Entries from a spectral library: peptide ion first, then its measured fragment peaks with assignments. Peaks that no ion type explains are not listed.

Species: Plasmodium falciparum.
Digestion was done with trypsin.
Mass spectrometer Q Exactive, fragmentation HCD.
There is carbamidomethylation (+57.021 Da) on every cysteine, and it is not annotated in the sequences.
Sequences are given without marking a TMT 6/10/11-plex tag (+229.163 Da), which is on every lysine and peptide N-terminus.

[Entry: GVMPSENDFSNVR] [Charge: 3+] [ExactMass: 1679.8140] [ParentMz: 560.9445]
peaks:
	112.087/3 immonium R-NH3
	120.081/29 immonium F
	157.097/8 int(PS-CO)
	158.093/8 y_1-NH3
	167.082/10 int(PS-H2O)
	175.119/37 y_1
	184.072/5 int(SN-H2O)
	185.092/6 int(PS)
	186.124/4 int(NV-CO)
	199.071/4 int(SE-H2O)
	202.082/14 int(SN)
	214.119/4 int(NV)
	217.082/3 int(SE)
	230.077/7 int(ND)
	230.170/13 tag ion
	235.108/7 int(FS)
	257.161/7 y_2-NH3
	259.197/3 a_1
	274.187/7 y_2
	287.192/28 b_1
	349.151/3 int(FSN)
	358.265/44 a_2
	371.204/5 y_3-NH3
	386.260/100 b_2
	388.230/7 y_3
	458.236/3 y_4-NH3
	475.263/28 y_4
	489.306/18 a_3
	517.301/84 b_3
	622.331/34 y_5
	673.391/6 a_5
	683.375/13 b_5-H2O
	701.385/7 b_5
	737.358/8 y_6
	802.433/3 a_6
	830.428/3 b_6
	834.374/4 y_7-NH3
	851.401/8 y_7
//
Reliability: almost certain, 99%

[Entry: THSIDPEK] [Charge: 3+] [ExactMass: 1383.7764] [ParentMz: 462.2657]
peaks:
	110.072/56 immonium H
	173.129/31 int(SI-CO)
	185.092/7 int(DP-CO)
	199.108/14 int(PE-CO)
	201.123/8 int(SI)
	213.087/4 int(DP)
	225.098/4 int(HS)
	227.103/6 int(PE)
	230.170/82 tag ion
	234.642/76 b_2²⁺
	269.153/34 b_3-H2O²⁺
	278.158/62 b_3²⁺
	301.689/21 y_3²⁺
	303.223/12 a_1
	331.218/46 b_1
	359.248/4 y_1-NH3
	376.276/100 y_1
	383.208/6 b_5-H2O²⁺
	392.214/12 b_5²⁺
	440.282/18 a_2
	450.266/8 b_2-H2O
	468.277/71 b_2
	487.308/16 y_2-H2O
	505.318/64 y_2
	527.314/17 a_3
	537.298/28 b_3-H2O
	555.309/47 b_3
	602.371/94 y_3
	717.398/9 y_4
	783.420/9 b_5
//
Reliability: almost certain, 99%

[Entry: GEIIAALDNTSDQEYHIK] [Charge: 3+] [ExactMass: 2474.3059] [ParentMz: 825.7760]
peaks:
	110.072/62 immonium H
	136.076/24 immonium Y
	157.134/7 int(IA-CO)
	185.129/6 int(IA)
	216.098/7 int(NT)
	223.156/12 int(HI-CO)
	229.118/6 int(LD)
	230.170/99 tag ion
	244.093/5 int(DQ)
	251.150/7 int(HI)
	258.109/6 int(QE)
	273.135/6 int(YH-CO)
	287.192/9 b_1
	300.156/5 int(ALD)
	301.130/10 int(YH)
	313.713/18 y_3²⁺
	376.276/100 y_1
	388.240/8 a_2
	416.234/34 b_2
	489.360/66 y_2
	501.324/14 a_3
	515.282/6 y_6-NH3²⁺
	529.318/40 b_3
	626.419/32 y_3
	642.403/52 b_4
	713.440/64 b_5
	784.477/46 b_6
	789.484/10 y_4
	897.561/12 b_7
	918.526/5 y_5
	1012.587/16 b_8
	1029.559/5 y_6-NH3
	1126.629/5 b_9
//
Reliability: almost certain, 99%

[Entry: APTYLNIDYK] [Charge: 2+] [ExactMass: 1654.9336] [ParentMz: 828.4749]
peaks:
	136.076/8 immonium Y
	230.170/100 tag ion
	273.212/23 a_1
	301.207/24 b_1
	343.162/1 int(NID)
	344.160/5 int(PTY-H2O)
	362.171/5 int(PTY)
	376.276/13 y_1
	391.198/2 int(YLN)
	398.260/1 b_2
	471.313/2 a_3
	475.255/2 int(PTYL)
	499.308/5 b_3
	539.339/27 y_2
	589.298/3 int(PTYLN)
	634.376/5 a_4
	654.366/7 y_3
	662.371/6 b_4
	702.382/1 int(PTYLNI)
	747.460/1 a_5
	767.451/3 y_4
	775.455/3 b_5
	881.493/4 y_5
	889.498/5 b_6
	994.577/3 y_6
	1117.610/2 b_8
	1355.740/3 y_9
//
Reliability: almost certain, 99%